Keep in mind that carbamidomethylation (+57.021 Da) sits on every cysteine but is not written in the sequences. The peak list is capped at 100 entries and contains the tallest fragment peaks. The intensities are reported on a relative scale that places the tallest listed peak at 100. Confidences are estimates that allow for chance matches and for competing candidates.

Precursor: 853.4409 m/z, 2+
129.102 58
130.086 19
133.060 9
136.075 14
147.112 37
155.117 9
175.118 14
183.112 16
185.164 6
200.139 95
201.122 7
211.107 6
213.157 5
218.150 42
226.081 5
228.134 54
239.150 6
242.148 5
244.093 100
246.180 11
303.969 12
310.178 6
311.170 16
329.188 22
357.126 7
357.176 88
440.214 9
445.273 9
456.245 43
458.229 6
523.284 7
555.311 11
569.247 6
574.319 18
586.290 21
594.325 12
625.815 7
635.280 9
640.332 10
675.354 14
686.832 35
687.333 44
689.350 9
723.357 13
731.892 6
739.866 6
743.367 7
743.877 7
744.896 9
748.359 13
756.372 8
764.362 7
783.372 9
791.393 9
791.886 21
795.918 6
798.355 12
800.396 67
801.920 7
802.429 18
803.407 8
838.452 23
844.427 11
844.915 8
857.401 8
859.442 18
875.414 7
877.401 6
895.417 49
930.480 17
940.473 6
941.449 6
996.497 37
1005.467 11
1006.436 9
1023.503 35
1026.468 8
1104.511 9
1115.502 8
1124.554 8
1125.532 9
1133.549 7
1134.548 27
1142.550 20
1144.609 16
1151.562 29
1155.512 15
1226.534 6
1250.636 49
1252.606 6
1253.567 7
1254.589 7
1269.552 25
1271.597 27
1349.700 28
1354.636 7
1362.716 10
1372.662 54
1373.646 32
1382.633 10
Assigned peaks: 129.102 -> y1-H2O, 130.086 -> y1-NH3, 136.075 -> imm. Y, 147.112 -> y1, 226.081 -> b2-H2O, 244.093 -> b2, 246.180 -> y2, 357.176 -> b3, 456.245 -> b4, 523.284 -> y5, 555.311 -> b5, 594.325 -> y6, 625.815 -> y12++, 675.354 -> y13++, 723.357 -> y7, 731.892 -> y14++, 795.918 -> y15++, 844.427 -> precursor-H2O++, 844.915 -> precursor-NH3++, 877.401 -> y9-H2O, 895.417 -> y9, 1023.503 -> y10, 1133.549 -> y11-H2O, 1134.548 -> y11-NH3, 1151.562 -> y11, 1250.636 -> y12, 1349.700 -> y13
Peptide call: DQIVVQKGDEAGGYVK
Conf.: firm
Next best: none
Elemental formula: C74H120N20O26; Calculated mass: 1704.8683 Da; Precursor error: -0.6 ppm; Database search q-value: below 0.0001; Species: Mus musculus; Precursor neutral mass: 1704.867 Da

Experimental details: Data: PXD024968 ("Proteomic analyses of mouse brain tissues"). organism=Mus musculus. Protease: trypsin. For these measurements the instrument was Q Exactive HF and fragmentation was done by HCD.